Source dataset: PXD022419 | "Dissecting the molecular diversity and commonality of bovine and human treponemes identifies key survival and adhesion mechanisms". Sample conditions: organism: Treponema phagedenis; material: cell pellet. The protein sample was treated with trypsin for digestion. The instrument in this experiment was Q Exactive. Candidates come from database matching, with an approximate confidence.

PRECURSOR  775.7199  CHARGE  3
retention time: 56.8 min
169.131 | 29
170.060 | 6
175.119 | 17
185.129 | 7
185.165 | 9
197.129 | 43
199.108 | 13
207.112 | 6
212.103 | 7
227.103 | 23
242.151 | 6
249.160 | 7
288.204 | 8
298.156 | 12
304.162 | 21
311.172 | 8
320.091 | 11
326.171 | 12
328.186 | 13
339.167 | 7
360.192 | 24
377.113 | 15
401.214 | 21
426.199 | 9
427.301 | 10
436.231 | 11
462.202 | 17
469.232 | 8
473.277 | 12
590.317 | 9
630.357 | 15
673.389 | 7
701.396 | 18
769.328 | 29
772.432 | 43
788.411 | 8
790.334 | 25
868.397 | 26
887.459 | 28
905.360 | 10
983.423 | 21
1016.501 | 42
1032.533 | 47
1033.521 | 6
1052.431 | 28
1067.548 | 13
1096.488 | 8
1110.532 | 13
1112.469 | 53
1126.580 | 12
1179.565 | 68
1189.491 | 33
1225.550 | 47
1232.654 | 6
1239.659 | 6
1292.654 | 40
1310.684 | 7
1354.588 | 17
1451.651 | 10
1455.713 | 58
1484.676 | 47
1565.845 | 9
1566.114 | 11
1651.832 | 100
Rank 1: AIGDM(+15.99)GIPVYLYEDAATKPER
ID confidence: high, 99%
Intensity explained: 42%
Protein match: glutamate formimidoyltransferase (ftcD, A0A0B7GVZ6)
Precursor neutral mass: 2324.138 Da
Order not shown by the fragments: A1-I2, D4-I7, P8-V9, T17-K18
Peak identities:
1651.832 → y14
1179.565 → y10
1455.713 → y12
772.432 → y7
1016.501 → y9
1292.654 → y11
887.459 → y8
360.192 → internal-PVY
401.214 → y3
304.162 → y2
701.396 → y6
175.119 → y1
630.357 → y5
377.113 → internal-GDM(+15.99)G
473.277 → internal-IPVY
320.091 → internal-GDM(+15.99)
185.129 → b2
339.167 → b4-H2O
242.151 → b3